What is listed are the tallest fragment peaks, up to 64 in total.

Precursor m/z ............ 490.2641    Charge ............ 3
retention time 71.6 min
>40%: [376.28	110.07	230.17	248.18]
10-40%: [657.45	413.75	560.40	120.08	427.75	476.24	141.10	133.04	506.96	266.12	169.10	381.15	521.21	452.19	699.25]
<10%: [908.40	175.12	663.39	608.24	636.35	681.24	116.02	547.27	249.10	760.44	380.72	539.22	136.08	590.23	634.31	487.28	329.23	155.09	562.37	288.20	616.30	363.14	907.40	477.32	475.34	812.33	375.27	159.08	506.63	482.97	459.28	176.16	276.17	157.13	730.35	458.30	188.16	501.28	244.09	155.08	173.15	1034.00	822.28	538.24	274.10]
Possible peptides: {"HQDASC(cam)LPALK(tmt)": 0.99}
Mods: carbamidomethylation on C6 and a TMT 6/10/11-plex tag on K11 | Elemental formula: C60[13C]4H106N17[15N]O19S | Monoisotopic mass: 1467.7707 Da | Explained intensity: 56% | Backbone bonds with an ion: 8 of 10 | Protein match: Presequence protease, mitochondrial (Pitrm1, Q8K411) | Protein positions: 551-561 | Precursor neutral mass: 1467.770 Da | Order taken from the database: H1-Q2, A9-L10
Marked peaks:
376.28,y1 +K(tmt)
560.40,y3 +AL
657.45,y4 +P
329.23,y4^2
266.12,b2 +HQ
381.15,b3 +D
452.19,b4 +A
539.22,b5 +S
699.25,b6 +C(cam)
812.33,b7 +L
249.10,b2-17
363.14,b3-18
521.21,b5-18
681.24,b6-18
141.10,internal PA-28
159.08,internal AS
169.10,internal PA
244.09,internal QD
274.10,internal DAS
110.07,immonium H
133.04,immonium C(cam)
230.17,cleaved tag

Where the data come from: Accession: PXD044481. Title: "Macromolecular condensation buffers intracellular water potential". The material is from Mus musculus. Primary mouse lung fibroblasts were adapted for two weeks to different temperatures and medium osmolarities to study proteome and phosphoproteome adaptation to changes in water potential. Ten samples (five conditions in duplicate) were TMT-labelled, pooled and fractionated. Experimental condition: material: primary lung fibroblasts; tmt channels: control, hypoosmotic, hyperosmotic, low temperature, high temperature (duplicates) mixed in one run. Protease: trypsin. Acquired on Q Exactive with HCD.